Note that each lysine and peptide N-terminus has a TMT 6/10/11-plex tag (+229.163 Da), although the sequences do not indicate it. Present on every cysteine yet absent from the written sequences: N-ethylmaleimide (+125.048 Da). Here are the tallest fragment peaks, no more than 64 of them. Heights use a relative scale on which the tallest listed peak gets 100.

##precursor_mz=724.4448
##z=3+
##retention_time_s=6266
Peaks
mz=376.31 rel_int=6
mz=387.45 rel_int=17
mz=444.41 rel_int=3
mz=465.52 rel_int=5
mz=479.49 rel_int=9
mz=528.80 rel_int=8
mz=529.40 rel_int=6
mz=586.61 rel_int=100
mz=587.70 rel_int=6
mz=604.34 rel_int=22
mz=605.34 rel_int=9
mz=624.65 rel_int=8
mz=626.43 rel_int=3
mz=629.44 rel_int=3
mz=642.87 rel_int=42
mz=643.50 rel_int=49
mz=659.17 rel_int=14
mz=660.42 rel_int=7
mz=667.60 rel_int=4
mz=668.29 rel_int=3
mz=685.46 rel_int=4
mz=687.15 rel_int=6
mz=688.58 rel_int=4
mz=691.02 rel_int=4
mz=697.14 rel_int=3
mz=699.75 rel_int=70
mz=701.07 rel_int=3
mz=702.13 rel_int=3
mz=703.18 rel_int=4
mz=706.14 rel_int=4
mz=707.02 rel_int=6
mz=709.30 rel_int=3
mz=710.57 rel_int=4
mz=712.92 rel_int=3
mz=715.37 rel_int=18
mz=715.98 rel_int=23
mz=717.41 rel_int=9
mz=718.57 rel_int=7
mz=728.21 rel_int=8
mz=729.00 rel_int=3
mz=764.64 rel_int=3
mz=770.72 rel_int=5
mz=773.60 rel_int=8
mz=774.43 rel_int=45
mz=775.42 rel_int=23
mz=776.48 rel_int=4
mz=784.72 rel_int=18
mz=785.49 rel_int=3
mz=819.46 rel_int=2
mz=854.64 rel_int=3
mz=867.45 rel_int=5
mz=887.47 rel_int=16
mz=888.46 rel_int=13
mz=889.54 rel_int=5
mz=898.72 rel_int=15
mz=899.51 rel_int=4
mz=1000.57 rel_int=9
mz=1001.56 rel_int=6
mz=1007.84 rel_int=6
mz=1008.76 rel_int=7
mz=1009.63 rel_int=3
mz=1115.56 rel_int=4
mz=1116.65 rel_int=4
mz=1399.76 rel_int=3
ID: AKDALVDIIGICK - 0.99
Modifications: only the fixed ones | Formula: C90[13C]12H174N19[15N]3O26S | Mass error: +5.6 ppm | Share of listed intensity explained: 62% | Bond coverage: 9 of 12 | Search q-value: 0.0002 | Protein: Replication protein A 70 kDa DNA-binding subunit (Rpa1, Q8VEE4) | Protein positions: 321-333 | Organism: Mus musculus | Observed mass: 2170.313 Da
Annotation: 376.31 y1; 604.34 y2; 717.41 y3; 774.43 y4; 887.47 y5; 1000.57 y6; 1115.56 y7; 773.60 b3; 387.45 b3^2+; 479.49 b5^2+; 528.80 b6^2+; 586.61 b7^2+; 642.87 b8^2+; 728.21 b10^2+; 784.72 b11^2+; 898.72 b12^2+; 699.75 b9^2+ or y10^2+; 605.34 y2 M+1; 775.42 y4 M+1; 1001.56 y6 M+1; 1116.65 y7 M+1

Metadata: The sample is from Mus musculus. Enzyme: trypsin. The measurements used LTQ Orbitrap Velos as the mass spectrometer and CID for fragmentation. The fragment scans are low resolution (about ±0.5 m/z).